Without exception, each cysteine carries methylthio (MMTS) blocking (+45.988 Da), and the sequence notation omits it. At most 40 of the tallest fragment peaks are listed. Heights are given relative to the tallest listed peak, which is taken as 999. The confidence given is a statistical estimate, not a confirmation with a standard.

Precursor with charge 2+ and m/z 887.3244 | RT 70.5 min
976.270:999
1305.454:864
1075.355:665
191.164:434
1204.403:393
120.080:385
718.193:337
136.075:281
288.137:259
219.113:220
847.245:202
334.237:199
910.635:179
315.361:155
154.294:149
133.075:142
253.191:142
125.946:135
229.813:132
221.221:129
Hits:
- AFSYTEVEECGCMGR (firm)
Formula: C71H108N18O25S5 | Mass error: +0.3 ppm | Backbone bonds with an ion: 7 of 14 | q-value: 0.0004 | Protein: Mucin-5AC (MUC5AC, P98088) | Species: Homo sapiens | Stretches of unproven order: A1-F2, S3-Y4, C10-R15
Fragment assignments: y_6 = 718.19, y_7 +E = 847.25, y_8 +E = 976.27, y_9 +V = 1075.36, y_10 +E = 1204.40, y_11 +T = 1305.45, b_2 +AF = 219.11, b_3-H2O = 288.14, imm(F) = 120.08, imm(Y) = 136.08

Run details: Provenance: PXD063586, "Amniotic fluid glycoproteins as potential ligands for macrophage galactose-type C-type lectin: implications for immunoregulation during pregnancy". The origin of the sample is Homo sapiens. The sample: material: amniotic fluid. The digest was prepared with trypsin. The mass spectrometer was Orbitrap Exploris 480.